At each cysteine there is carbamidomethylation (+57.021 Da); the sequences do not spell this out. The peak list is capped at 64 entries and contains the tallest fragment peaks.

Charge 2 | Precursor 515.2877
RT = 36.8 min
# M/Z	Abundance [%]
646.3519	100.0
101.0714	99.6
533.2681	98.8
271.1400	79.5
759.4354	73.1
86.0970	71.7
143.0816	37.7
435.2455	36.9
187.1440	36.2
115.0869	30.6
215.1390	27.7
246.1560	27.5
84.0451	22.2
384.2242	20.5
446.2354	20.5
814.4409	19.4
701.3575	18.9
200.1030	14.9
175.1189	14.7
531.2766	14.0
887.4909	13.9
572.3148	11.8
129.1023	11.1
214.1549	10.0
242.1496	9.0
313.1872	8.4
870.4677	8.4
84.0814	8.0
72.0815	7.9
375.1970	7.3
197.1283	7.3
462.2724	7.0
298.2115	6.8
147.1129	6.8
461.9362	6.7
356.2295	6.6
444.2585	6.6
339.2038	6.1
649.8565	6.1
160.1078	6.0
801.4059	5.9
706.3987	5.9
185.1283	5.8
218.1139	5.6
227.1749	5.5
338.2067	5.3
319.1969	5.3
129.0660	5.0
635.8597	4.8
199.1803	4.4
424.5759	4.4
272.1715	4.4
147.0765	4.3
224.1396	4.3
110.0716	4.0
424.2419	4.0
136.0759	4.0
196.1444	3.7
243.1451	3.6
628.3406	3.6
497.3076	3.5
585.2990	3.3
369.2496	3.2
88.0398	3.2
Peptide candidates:
  AAQLLSAEAR (99%)
PTMs: none | Molecular formula: C43H76N14O15 | Theoretical neutral mass: 1028.5615 Da | Share of listed intensity explained: 73% | Bonds covered: 8 of 9 | Neutral mass: 1028.561 Da | Residues whose order the peaks leave open: none
Fragment assignments:
y6	646.3519
immonium Q	101.0714
y5	533.2681
b3	271.1400
y7	759.4354
immonium L/I	86.0970
b2	143.0816
y8-H2O^2	435.2455
a2	115.0869
y2	246.1560
immonium E-H2O	84.0451
b4	384.2242
y4	446.2354
int. AQ	200.1030
y1	175.1189
y8	887.4909
int. QL-CO	214.1549
int. QL	242.1496
int. AQL	313.1872
y8-NH3	870.4677
y3	375.1970
a4	356.2295
int. LL	227.1749
int. LL-CO	199.1803
a3	243.1451
y6-H2O	628.3406
b5	497.3076

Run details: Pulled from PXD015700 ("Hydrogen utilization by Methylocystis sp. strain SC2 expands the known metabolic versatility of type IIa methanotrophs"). Sample species: Methylocystis hydrogenophila. Cell pellets lysed by sonication in 2% sodium deoxycholate with TCEP at 95 °C, alkylated with iodoacetamide, digested with LysC and trypsin, SDC removed with TFA, C18 desalted; label-free LC-MS/MS on Q Exactive. Sample details: strain: SC2; material: cells. The digestion used trypsin. Instrument: Q Exactive.